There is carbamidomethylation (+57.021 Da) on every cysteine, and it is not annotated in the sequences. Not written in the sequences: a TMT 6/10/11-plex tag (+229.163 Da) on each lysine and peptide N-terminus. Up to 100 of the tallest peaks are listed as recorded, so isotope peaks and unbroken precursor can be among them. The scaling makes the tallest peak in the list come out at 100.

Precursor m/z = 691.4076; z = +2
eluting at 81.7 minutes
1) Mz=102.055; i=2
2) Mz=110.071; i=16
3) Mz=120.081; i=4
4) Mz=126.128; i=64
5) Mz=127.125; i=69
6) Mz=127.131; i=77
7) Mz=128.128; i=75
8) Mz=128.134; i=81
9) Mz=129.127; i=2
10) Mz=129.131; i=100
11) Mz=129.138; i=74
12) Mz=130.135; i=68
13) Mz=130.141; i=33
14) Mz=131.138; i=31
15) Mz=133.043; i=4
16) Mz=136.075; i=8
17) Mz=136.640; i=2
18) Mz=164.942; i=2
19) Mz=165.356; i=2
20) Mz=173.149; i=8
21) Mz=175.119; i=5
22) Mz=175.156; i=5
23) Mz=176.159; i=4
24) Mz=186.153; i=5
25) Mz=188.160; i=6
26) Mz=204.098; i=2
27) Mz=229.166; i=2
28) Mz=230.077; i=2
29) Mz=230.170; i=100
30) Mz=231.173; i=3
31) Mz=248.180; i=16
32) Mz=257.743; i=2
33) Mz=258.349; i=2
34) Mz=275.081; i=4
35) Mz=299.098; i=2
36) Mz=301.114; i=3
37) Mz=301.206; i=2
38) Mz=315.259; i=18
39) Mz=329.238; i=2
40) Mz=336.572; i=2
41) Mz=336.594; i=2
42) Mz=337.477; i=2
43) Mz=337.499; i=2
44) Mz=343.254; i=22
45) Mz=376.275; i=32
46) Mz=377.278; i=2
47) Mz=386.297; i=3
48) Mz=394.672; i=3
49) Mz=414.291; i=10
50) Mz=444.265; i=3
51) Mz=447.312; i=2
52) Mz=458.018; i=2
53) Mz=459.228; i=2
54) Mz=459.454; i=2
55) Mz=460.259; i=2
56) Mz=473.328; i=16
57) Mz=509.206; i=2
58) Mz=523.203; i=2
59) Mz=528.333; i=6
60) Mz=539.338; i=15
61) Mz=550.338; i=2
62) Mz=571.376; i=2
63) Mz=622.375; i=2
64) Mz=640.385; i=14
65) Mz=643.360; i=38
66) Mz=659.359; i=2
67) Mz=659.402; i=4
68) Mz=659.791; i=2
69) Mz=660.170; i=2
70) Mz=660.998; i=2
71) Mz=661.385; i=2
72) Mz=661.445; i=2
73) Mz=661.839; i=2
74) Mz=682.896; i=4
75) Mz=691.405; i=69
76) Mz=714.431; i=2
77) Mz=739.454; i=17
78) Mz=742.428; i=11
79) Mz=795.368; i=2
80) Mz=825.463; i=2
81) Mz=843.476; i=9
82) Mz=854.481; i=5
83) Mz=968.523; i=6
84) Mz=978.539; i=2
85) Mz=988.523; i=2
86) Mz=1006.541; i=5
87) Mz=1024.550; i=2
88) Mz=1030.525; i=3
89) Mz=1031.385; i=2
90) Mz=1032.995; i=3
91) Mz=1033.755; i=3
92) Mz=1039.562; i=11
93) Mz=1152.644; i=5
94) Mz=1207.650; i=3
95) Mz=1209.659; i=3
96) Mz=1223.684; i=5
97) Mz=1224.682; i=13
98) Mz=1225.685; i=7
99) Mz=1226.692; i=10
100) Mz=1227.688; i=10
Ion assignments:
- y1, 376.275
- y2, 539.338
- y3, 640.385
- y4, 739.454
- y5, 854.481
- y6, 968.523
- y7, 1039.562
- b1, 343.254
- b2, 414.291
- b3, 528.333
- b4, 643.360
- b5, 742.428
- b6, 843.476
- b7, 1006.541
- y3-H2O, 622.375
- b6-H2O, 825.463
- b7-H2O, 988.523
- a1, 315.259
- a2, 386.297
- a5, 714.431
- a7, 978.539
- precursor-NH3^2, 682.896
- precursor^2, 691.405
- ND internal, 230.077
- AND internal, 301.114
- imm(Y), 136.075
- intact tag, 230.170
- reporter ion, 126.128
- reporter ion, 127.125
- reporter ion, 127.131
- reporter ion, 128.128
- reporter ion, 128.134
- reporter ion, 129.127
- reporter ion, 129.131
- reporter ion, 129.138
- reporter ion, 130.135
- reporter ion, 130.141
- reporter ion, 131.138
- intact tag+i, 231.173
- y1+i, 377.278
Top hit: LANDVTYK
Probability: 99%
Mods: only the fixed ones; Molecular formula: C57[13C]8H106N12[15N]2O18; Matched intensity: 82%; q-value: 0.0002; Source protein: DNA-binding protein SMUBP-2 (Ighmbp2, P40694); Location: 138-145; Neutral mass: 1380.801 Da

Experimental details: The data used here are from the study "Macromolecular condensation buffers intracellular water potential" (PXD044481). Origin (species): Mus musculus. The digesting enzyme was trypsin. The instrument was Q Exactive, and the fragmentation method was HCD.